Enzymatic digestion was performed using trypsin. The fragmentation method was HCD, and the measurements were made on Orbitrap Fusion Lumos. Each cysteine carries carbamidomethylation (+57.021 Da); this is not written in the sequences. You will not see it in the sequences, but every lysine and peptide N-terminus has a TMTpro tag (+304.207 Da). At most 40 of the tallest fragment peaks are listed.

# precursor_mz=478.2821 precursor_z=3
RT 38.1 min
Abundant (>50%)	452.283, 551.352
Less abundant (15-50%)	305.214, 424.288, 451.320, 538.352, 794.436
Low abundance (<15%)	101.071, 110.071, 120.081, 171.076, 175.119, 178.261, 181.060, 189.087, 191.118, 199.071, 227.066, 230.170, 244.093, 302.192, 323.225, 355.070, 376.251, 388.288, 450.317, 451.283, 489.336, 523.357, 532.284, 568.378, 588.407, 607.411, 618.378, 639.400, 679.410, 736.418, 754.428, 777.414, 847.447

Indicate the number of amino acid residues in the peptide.
A total of 7 residues.

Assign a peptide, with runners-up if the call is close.
FVQDTSK
ID confidence: near certain

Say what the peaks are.
451.32 [y1 +K] | 538.35 [y2 +S] | 639.40 [y3 +T] | 754.43 [y4 +D] | 452.28 [b1 +F] | 551.35 [b2 +V] | 679.41 [b3 +Q] | 794.44 [b4 +D] | 736.42 [y4-H2O] | 777.41 [b4-NH3] | 424.29 [a1] | 523.36 [a2] | 171.08 [internal TS-H2O] | 189.09 [internal TS] | 244.09 [internal QD] | 101.07 [immonium Q] | 120.08 [immonium F] | 305.21 [tag ion]

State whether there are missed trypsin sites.
None present.

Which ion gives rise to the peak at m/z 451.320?
Ion: y1. m/z: 451.320. Corresponds to the last residue (K), charge 1+.